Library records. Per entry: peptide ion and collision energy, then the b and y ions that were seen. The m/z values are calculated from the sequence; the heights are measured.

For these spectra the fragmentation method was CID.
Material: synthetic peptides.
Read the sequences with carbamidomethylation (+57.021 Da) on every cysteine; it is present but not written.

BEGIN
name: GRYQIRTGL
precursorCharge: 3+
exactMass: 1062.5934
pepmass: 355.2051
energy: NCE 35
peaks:
peak 107.569 3 b2 2+
peak 132.102 478 y1
peak 189.100 397 b3 2+
peak 189.123 397 y2
peak 214.130 368 b2
peak 223.640 21 y4 2+
peak 253.130 1667 b4 2+
peak 280.182 353 y5 2+
peak 290.171 2026 y3
peak 309.672 1595 b5 2+
peak 377.193 250 b3
peak 387.722 6548 b6 2+
peak 425.743 445 y7 2+
peak 438.246 1755 b7 2+
peak 446.272 3845 y4
peak 466.757 10000 b8 2+
peak 503.793 26 y8 2+
peak 505.252 1052 b4
peak 559.356 2100 y5
peak 618.336 28 b5
peak 687.415 6 y6
peak 850.478 1 y7
END

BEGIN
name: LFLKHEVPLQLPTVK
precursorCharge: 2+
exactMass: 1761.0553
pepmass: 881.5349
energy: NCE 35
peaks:
peak 261.160 689 b2
peak 347.229 124 y3
peak 374.244 1151 b3
peak 434.258 28 b7 2+
peak 444.282 3438 y4
peak 448.284 157 y8 2+
peak 502.339 765 b4
peak 539.326 380 b9 2+
peak 557.366 1276 y5
peak 562.340 138 y10 2+
peak 603.356 215 b10 2+
peak 630.869 3054 y11 2+
peak 639.398 414 b5
peak 659.898 856 b11 2+
peak 685.424 617 y6
peak 694.917 1503 y12 2+
peak 708.424 523 b12 2+
peak 751.459 2644 y13 2+
peak 758.948 1233 b13 2+
peak 768.440 3335 b6
peak 798.508 428 y7
peak 808.482 2498 b14 2+
peak 824.993 895 y14 2+
peak 867.509 7598 b7
peak 895.561 8511 y8
peak 964.561 174 b8
peak 994.630 4238 y9
peak 1077.646 640 b9
peak 1123.672 4116 y10
peak 1205.704 1295 b10
peak 1260.731 10000 y11
peak 1318.788 3440 b11
peak 1388.826 439 y12
peak 1415.841 92 b12
peak 1501.910 263 y13
peak 1516.889 73 b13
peak 1615.957 199 b14
END

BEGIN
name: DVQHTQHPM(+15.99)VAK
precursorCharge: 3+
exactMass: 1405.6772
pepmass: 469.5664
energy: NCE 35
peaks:
peak 147.113 861 y1
peak 159.113 153 y3 2+
peak 215.103 1440 b2
peak 218.150 396 y2
peak 281.157 2335 y5 2+
peak 291.138 395 b5 2+
peak 317.218 916 y3
peak 343.161 660 b3
peak 349.686 1285 y6 2+
peak 413.716 723 y7 2+
peak 423.696 4053 b7 2+
peak 464.239 7017 y8 2+
peak 464.254 7017 y4
peak 480.220 399 b4
peak 532.769 3596 y9 2+
peak 545.740 1318 b9 2+
peak 561.307 5527 y5
peak 581.268 2310 b5
peak 595.275 2620 b10 2+
peak 596.798 4683 y10 2+
peak 630.793 10000 b11 2+
peak 646.332 340 y11 2+
peak 698.365 884 y6
peak 709.326 729 b6
peak 826.424 283 y7
peak 846.385 643 b7
peak 927.472 118 y8
peak 943.438 25 b8
END

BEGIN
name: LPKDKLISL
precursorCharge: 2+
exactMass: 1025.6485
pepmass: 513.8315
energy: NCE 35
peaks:
peak 211.144 417 b2
peak 219.134 5435 y2
peak 287.202 23 y5 2+
peak 332.218 593 y3
peak 339.239 254 b3
peak 348.226 451 b6 2+
peak 404.768 1534 b7 2+
peak 408.763 3464 y7 2+
peak 445.302 36 y4
peak 448.284 7788 b8 2+
peak 454.266 240 b4
peak 457.289 10000 y8 2+
peak 573.397 298 y5
peak 582.361 211 b5
peak 688.424 1130 y6
peak 695.445 1344 b6
peak 808.529 5796 b7
peak 816.519 1543 y7
peak 895.561 2333 b8
peak 913.572 587 y8
END

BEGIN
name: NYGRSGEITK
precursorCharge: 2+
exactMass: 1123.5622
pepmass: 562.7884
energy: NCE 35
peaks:
peak 248.160 3521 y2
peak 274.158 92 y5 2+
peak 278.114 807 b2
peak 318.148 212 b6 2+
peak 335.135 218 b3
peak 361.245 3489 y3
peak 382.670 323 b7 2+
peak 395.725 61 y7 2+
peak 424.235 1646 y8 2+
peak 439.212 427 b8 2+
peak 489.736 1676 b9 2+
peak 490.287 1676 y4
peak 491.236 1337 b4
peak 505.767 3616 y9 2+
peak 547.309 1098 y5
peak 578.268 175 b5
peak 634.341 1229 y6
peak 635.290 987 b6
peak 764.332 10000 b7
peak 790.442 198 y7
peak 847.463 4543 y8
peak 877.416 9492 b8
peak 978.464 7217 b9
peak 1010.527 140 y9
END

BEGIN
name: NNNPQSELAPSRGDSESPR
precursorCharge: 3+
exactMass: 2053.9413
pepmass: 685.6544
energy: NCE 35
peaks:
peak 229.093 549 b2
peak 272.172 38 y2
peak 288.143 9 y5 2+
peak 343.136 387 b3
peak 359.204 120 y3
peak 374.167 12 y7 2+
peak 440.189 26 b4
peak 452.218 69 y8 2+
peak 488.246 30 y4
peak 495.734 71 y9 2+
peak 544.260 2998 y10 2+
peak 568.247 45 b5
peak 575.278 249 y5
peak 579.779 1362 y11 2+
peak 636.321 1135 y12 2+
peak 654.818 102 b12 2+
peak 655.279 105 b6
peak 690.305 11 y6
peak 700.842 409 y13 2+
peak 740.842 101 b14 2+
peak 744.358 429 y14 2+
peak 747.327 74 y7
peak 784.322 70 b7
peak 784.358 70 b15 2+
peak 808.387 267 y15 2+
peak 848.880 133 b16 2+
peak 856.914 10000 y16 2+
peak 892.396 53 b17 2+
peak 897.406 180 b8
peak 903.428 21 y8
peak 913.935 3235 y17 2+
peak 968.443 392 b9
peak 970.956 100 y18 2+
peak 990.460 1 y9
peak 1065.496 20 b10
peak 1087.513 10 y10
peak 1152.528 6 b11
peak 1158.550 4 y11
peak 1271.634 4 y12
END

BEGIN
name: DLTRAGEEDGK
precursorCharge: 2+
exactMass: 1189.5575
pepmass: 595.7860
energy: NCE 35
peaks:
peak 204.134 2949 y2
peak 229.118 116 b2
peak 289.127 8 y5 2+
peak 319.161 1273 y3
peak 330.166 77 b3
peak 353.156 12 y7 2+
peak 372.188 19 b7 2+
peak 431.207 271 y8 2+
peak 436.709 28 b8 2+
peak 448.204 972 y4
peak 481.731 901 y9 2+
peak 486.267 793 b4
peak 494.223 45 b9 2+
peak 522.733 48 b10 2+
peak 538.273 7583 y10 2+
peak 557.304 535 b5
peak 577.246 536 y5
peak 614.326 350 b6
peak 634.268 466 y6
peak 705.305 1091 y7
peak 743.368 2268 b7
peak 861.406 252 y8
peak 872.411 3408 b8
peak 962.454 473 y9
peak 987.438 10000 b9
peak 1044.459 1594 b10
peak 1075.538 3 y10
END

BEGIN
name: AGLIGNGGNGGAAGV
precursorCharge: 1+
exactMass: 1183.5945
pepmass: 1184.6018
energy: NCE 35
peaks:
peak 412.255 67 b5
peak 431.225 113 y6
peak 526.298 136 b6
peak 545.268 272 y7
peak 583.320 245 b7
peak 602.289 800 y8
peak 640.341 203 b8
peak 659.311 3186 y9
peak 754.384 1801 b9
peak 773.354 1134 y10
peak 811.406 814 b10
peak 830.375 10000 y11
peak 868.427 578 b11
peak 939.464 3599 b12
peak 943.459 4102 y12
peak 1010.501 7930 b13
peak 1056.543 1462 y13
peak 1067.523 2842 b14
peak 1113.565 390 y14
END

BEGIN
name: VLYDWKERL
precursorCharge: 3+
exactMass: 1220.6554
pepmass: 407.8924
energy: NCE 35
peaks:
peak 144.605 2 y2 2+
peak 209.126 2 y3 2+
peak 213.160 1492 b2
peak 288.203 40 y2
peak 376.223 86 b3
peak 417.246 215 y3
peak 423.727 129 y6 2+
peak 467.737 5 b7 2+
peak 505.259 10000 y7 2+
peak 545.341 162 y4
peak 561.801 6138 y8 2+
peak 677.329 7 b5
peak 731.420 65 y5
peak 805.424 1 b6
peak 846.447 22 y6
peak 1009.510 1 y7
END

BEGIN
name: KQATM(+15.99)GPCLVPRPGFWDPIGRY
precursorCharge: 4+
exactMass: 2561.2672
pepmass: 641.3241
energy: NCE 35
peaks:
peak 182.081 34 y1
peak 198.106 7 y3 2+
peak 215.126 15 b4 2+
peak 254.648 32 y4 2+
peak 257.161 23 b2
peak 303.174 1003 y5 2+
peak 317.155 15 b6 2+
peak 328.198 125 b3
peak 338.182 34 y2
peak 360.687 223 y6 2+
peak 365.681 49 b7 2+
peak 395.204 439 y3
peak 429.246 345 b4
peak 445.697 338 b8 2+
peak 452.569 63 b12 3+
peak 453.727 110 y7 2+
peak 455.235 59 y11 3+
peak 487.586 170 y12 3+
peak 502.239 909 b9 2+
peak 508.288 399 y4
peak 520.609 379 y13 3+
peak 527.261 207 y8 2+
peak 558.303 91 y14 3+
peak 576.281 321 b5
peak 600.299 39 b11 2+
peak 604.298 103 y10 2+
peak 605.341 2085 y5
peak 611.647 97 y15 3+
peak 614.976 185 b16 3+
peak 633.302 143 b6
peak 643.998 9 y16 3+
peak 653.319 176 b17 3+
peak 663.005 193 y17 3+
peak 678.350 107 b12 2+
peak 682.349 61 y11 2+
peak 685.669 431 b18 3+
peak 720.367 409 y6
peak 723.364 73 b19 3+
peak 726.876 39 b13 2+
peak 730.875 10000 y12 2+
peak 742.371 102 b20 3+
peak 755.387 39 b14 2+
peak 769.378 215 y20 3+
peak 780.410 1730 y13 2+
peak 794.405 296 b21 3+
peak 812.065 86 y21 3+
peak 828.921 858 b15 2+
peak 836.952 1687 y14 2+
peak 890.386 127 b8
peak 906.447 64 y7
peak 916.967 235 y15 2+
peak 921.961 645 b16 2+
peak 965.493 65 y16 2+
peak 979.474 2314 b17 2+
peak 994.004 48 y17 2+
peak 1003.470 213 b9
peak 1028.001 19 b18 2+
peak 1053.515 14 y8
peak 1067.522 22 y18 2+
peak 1084.543 17 b19 2+
peak 1102.538 176 b10
peak 1110.537 5 y9
peak 1153.564 21 y20 2+
peak 1199.591 3 b11
peak 1207.589 13 y10
END

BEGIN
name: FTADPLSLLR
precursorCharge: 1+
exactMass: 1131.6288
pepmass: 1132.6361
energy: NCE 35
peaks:
peak 401.287 36 y3
peak 435.187 20 b4
peak 488.319 55 y4
peak 532.240 1 b5
peak 601.403 18 y5
peak 645.324 44 b6
peak 698.456 10000 y6
peak 732.356 27 b7
peak 813.483 58 y7
peak 845.440 95 b8
peak 884.520 28 y8
peak 958.524 64 b9
peak 985.568 16 y9
END

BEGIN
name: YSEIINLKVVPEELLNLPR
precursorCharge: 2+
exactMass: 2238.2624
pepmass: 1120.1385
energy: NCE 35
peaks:
peak 380.145 136 b3
peak 385.256 83 y3
peak 493.229 343 b4
peak 499.299 182 y4
peak 580.340 28 b10 2+
peak 590.340 265 y10 2+
peak 606.313 211 b5
peak 612.383 220 y5
peak 639.874 42 y11 2+
peak 693.387 37 b12 2+
peak 720.356 588 b6
peak 725.467 605 y6
peak 757.909 20 b13 2+
peak 760.464 91 y13 2+
peak 814.451 23 b14 2+
peak 817.485 434 y14 2+
peak 833.440 1220 b7
peak 854.509 557 y7
peak 870.993 55 b15 2+
peak 874.027 705 y15 2+
peak 928.014 79 b16 2+
peak 930.569 801 y16 2+
peak 961.535 487 b8
peak 983.552 136 y8
peak 995.091 327 y17 2+
peak 1033.083 184 b18 2+
peak 1038.607 150 y18 2+
peak 1060.604 2742 b9
peak 1080.605 10000 y9
peak 1159.672 2900 b10
peak 1179.673 5879 y10
peak 1256.725 71 b11
peak 1278.742 5269 y11
peak 1385.767 194 b12
peak 1406.837 3616 y12
peak 1514.810 242 b13
peak 1519.921 1017 y13
peak 1627.894 63 b14
peak 1633.964 1113 y14
peak 1740.978 113 b15
peak 1747.048 291 y15
peak 1855.021 112 b16
peak 1860.132 26 y16
peak 1968.105 209 b17
END